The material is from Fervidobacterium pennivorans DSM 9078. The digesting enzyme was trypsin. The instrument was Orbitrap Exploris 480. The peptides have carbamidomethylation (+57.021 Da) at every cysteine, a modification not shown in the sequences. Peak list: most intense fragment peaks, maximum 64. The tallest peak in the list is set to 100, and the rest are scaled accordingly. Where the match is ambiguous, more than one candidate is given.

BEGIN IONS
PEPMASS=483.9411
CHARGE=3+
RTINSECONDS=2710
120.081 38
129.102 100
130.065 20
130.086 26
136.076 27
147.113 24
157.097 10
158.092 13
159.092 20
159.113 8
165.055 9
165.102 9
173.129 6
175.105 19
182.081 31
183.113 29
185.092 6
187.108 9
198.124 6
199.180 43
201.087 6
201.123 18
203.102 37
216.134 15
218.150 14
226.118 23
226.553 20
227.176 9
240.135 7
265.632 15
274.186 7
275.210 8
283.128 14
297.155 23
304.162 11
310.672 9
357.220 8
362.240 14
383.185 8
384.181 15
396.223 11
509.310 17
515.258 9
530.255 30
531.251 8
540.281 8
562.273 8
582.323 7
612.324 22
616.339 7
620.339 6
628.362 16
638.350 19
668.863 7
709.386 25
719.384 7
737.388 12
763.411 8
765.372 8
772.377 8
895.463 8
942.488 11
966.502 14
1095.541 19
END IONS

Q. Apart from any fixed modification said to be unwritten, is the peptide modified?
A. No, there is none to report.

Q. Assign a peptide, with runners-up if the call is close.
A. IIKEAWAEFSKK
Estimated confidence: confident, 99%
Alternative assignments: none in contention

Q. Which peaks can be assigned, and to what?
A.
y(1) +K 147.113
y(2) +K 275.210
y(3) +S 362.240
y(4) +F 509.310
y(5) +E 638.350
y(6) +A 709.386
y(7) +W 895.463
y(8) +A 966.502
y(9) +E 1095.541
y(10)++ +K 612.324
y(11)++ +I 668.863
b(2) +II 227.176
y(1)-H2O 129.102
y(1)-NH3 130.086
y(5)-H2O 620.339
y(5)-H2O++ 310.672
a(2) 199.180
internal-KEAW 515.258
immonium F 120.081
immonium W 159.092

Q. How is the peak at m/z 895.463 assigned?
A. Ion y(7) is the peak at m/z 895.463: the last 7 residues (WAEFSKK), charge 1+.

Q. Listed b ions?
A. b2.

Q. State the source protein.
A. ABC-type sugar transport system, periplasmic component (Ferpe_0452, H9UAP9), residues 433 to 444.